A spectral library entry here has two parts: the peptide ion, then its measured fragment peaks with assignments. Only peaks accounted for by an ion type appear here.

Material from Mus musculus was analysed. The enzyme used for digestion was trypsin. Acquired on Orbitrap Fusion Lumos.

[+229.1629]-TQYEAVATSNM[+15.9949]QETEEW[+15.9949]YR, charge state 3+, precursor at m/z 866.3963
136.076:18% Imm-Y
158.093:7% y_1-NH3
175.119:24% y_1
230.171:53% intact tag
303.224:6% a_1
321.156:9% y_2-NH3
331.219:14% b_1
338.183:15% y_2
459.277:34% b_2
522.247:15% y_3-H2O
540.258:14% y_3
594.346:11% a_3
622.341:31% b_3
669.300:17% y_4
723.389:15% a_4
751.383:77% b_4
794.426:11% a_5
798.342:9% y_5
822.421:100% b_5
893.494:10% a_6
899.391:25% y_6
921.489:33% b_6
992.526:17% b_7
1028.432:13% y_7
1139.468:7% y_8-NH3
1156.490:6% y_8
Probability: 0.90

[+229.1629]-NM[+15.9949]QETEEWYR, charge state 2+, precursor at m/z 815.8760
136.076:32% Imm-Y
158.093:13% y_1-NH3
159.092:61% Imm-W
175.119:56% y_1
230.171:100% intact tag
316.219:36% a_1
321.156:18% y_2-NH3
338.183:11% y_2
344.214:34% b_1
427.251:10% b_2-CH4SO
507.235:10% y_3-NH3
524.262:30% y_3
555.310:10% b_3-CH4SO
653.305:23% y_4
684.352:18% b_4-CH4SO
748.355:19% b_4
783.874:66% prec-CH4SO^2
785.400:14% b_5-CH4SO
883.394:15% y_6
914.443:20% b_6-CH4SO
1043.485:37% b_7-CH4SO
1123.465:9% y_8-NH3
1140.497:10% y_8
1223.532:13% y_9-CH4SO
Probability: 0.99